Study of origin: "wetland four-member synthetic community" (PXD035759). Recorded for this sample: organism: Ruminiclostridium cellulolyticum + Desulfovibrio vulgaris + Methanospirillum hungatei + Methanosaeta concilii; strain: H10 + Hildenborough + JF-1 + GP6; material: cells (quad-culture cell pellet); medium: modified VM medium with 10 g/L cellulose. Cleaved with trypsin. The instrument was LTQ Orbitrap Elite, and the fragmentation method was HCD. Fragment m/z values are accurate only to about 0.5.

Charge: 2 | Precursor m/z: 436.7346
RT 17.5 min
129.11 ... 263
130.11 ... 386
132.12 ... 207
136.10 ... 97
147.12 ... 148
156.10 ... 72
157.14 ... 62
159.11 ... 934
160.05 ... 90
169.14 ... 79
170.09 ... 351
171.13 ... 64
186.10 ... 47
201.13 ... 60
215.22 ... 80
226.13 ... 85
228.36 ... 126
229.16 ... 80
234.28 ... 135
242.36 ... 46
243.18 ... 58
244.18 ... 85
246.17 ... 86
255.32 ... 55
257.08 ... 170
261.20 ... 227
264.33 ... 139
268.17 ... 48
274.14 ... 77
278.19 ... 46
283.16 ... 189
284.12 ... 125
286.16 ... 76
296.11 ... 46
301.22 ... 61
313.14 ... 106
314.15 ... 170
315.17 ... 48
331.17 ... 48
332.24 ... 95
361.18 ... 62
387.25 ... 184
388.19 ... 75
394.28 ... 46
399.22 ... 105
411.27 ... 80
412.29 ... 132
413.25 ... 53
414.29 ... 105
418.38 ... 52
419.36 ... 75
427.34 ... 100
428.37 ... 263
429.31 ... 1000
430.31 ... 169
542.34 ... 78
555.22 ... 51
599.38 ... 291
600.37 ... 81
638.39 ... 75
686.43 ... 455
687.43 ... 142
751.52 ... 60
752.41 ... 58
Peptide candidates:
* WSGLPANK, 99%
Modified residues: none
Error: -0.6 ppm
Species: Ruminiclostridium cellulolyticum
Neutral mass: 871.455 Da
Explained peaks:
ion	m/z
y1-H2O	129.11
y1-NH3	130.11
y1	147.12
y4++	215.22
y2-H2O	243.18
y2-NH3	244.18
a2	246.17
y2	261.20
b2	274.14
b3-H2O	313.14
y3-H2O or b3-NH3	314.15
b3	331.17
y3	332.24
y4-NH3	412.29
y4	429.31
y4 iso1	430.31
y5	542.34
y6	599.38
y6 iso1	600.37
y7	686.43
y7 iso1	687.43